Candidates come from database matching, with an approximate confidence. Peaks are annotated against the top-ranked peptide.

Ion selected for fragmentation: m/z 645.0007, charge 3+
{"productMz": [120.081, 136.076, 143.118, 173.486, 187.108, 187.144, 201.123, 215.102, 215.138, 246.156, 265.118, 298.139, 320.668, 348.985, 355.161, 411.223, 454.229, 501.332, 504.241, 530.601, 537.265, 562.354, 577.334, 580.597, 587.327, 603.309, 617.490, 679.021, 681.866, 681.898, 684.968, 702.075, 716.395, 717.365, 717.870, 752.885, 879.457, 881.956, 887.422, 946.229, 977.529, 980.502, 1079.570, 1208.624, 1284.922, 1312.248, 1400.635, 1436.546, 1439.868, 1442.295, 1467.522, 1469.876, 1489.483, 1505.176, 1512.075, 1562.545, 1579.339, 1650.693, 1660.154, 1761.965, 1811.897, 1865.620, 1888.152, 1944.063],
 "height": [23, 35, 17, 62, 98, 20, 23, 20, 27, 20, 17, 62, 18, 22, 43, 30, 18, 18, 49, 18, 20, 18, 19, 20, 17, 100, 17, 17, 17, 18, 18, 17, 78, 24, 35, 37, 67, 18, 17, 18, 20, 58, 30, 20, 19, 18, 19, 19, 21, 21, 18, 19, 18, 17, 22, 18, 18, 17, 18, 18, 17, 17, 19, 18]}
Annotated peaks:
136.076: Y immonium
187.108: a2
187.144: internal-TI-CO
201.123: internal-VT
215.102: b2
215.138: internal-TI
246.156: y2
265.118: internal-TY
298.139: b3-H2O
355.161: internal-PEQ
411.223: b4-H2O
454.229: internal-PEQV
504.241: y4
603.309: y5
716.395: y6
717.365: y12 2+
717.870: y12 2+ isotope
752.885: y13 2+
879.457: y7
980.502: y8
1079.570: y9
ID: DVTIAPEQVTYIVEEAR
Match probability: 99%
Mods: none
Theoretical neutral mass: 1931.9840 Da
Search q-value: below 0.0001
Protein's organism: Chlamydomonas reinhardtii
Precursor neutral mass: 1931.980 Da
Order not shown by the fragments: D1-V2, T3-I4, P6-Q8, A16-R17

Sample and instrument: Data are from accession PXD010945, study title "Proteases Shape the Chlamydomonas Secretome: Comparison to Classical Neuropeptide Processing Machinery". The sample originates from Chlamydomonas reinhardtii. The sample: material: soluble secretome of mating gametes; extract: SDS-PAGE gel slice, tryptic digest. Digestion of the proteins employed trypsin. Instrument for these spectra: Orbitrap Fusion.